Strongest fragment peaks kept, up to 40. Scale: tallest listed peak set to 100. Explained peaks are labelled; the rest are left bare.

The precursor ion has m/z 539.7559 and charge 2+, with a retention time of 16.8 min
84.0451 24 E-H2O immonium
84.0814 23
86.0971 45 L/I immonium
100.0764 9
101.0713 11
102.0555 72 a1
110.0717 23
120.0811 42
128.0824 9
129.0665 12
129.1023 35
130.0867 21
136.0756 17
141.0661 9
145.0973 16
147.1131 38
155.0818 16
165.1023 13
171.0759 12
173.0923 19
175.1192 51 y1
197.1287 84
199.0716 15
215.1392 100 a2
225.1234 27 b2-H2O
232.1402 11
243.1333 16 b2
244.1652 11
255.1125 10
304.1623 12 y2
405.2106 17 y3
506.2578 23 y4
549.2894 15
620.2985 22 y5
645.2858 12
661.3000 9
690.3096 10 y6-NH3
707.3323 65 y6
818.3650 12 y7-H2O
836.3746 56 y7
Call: ELESNTTER (confidence 0.99)
Molecular formula: C42H71N13O20; Precursor mass error: +3.2 ppm; Explained intensity: 53%; Bonds covered: 7 of 8; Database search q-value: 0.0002; Measured neutral mass: 1077.497 Da; Residues whose order the peaks leave open: E1-L2

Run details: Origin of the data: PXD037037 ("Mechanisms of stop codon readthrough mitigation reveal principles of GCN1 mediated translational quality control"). Organisms in this study: Caenorhabditis elegans and Homo sapiens. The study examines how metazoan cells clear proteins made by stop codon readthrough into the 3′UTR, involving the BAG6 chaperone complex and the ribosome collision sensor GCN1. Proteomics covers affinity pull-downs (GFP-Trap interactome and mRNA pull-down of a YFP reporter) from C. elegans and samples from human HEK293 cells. Digestion enzyme: trypsin. Instrument: Q Exactive HF, HCD.